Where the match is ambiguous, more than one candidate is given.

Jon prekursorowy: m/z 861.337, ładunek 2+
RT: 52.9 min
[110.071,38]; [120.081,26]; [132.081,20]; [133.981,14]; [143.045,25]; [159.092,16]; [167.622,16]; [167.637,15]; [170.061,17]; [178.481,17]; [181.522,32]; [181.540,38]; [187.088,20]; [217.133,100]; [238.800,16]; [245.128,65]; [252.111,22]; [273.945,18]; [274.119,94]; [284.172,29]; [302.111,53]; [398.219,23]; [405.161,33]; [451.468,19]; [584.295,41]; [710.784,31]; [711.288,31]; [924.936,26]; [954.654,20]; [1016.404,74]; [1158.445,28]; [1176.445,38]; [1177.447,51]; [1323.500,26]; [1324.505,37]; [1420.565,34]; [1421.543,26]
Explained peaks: 284.172: y2 +HK; 398.219: y3 +N; 584.295: y4 +W; 1016.404: y8; 1176.445: y9 +C[Carbamidomethyl]; 1323.500: y10 +F; 1420.565: y11 +P; 710.784: y11 2+; 302.111: b2 +DW; 1158.445: y9-H2O; 274.119: a2; 217.133: int(PF-CO); 245.128: int(PF); 252.111: int(NH); 405.161: int(PFC[Carbamidomethyl]); 110.071: immonium H; 120.081: immonium F; 159.092: immonium W; 711.288: y11 2+ isotope; 1177.447: y9 isotope; 1324.505: y10 isotope
Interpretation: DWPFC[Carbamidomethyl]SDDDWNHK
Chance of being right: 99%
Modifications: carbamidomethylation on C5; Calculated monoisotopic mass: 1720.6576 Da; Intensity explained: 73%; Bond coverage: 7 of 12; Specificity: one end was not made by the enzyme

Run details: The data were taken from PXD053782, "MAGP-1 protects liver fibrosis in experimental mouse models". The sample derives from Mus musculus. Experimental condition: material: liver extracellular matrix scaffold; genotype: wild type (Mfap2+/+ littermate); treatment: carbon tetrachloride (CCl4) injection; time: 8 weeks of CCl4; extract: decellularized insoluble matrix, in-solution digest. Cleavage enzyme: trypsin. Run on LTQ Orbitrap Elite, fragmented with HCD.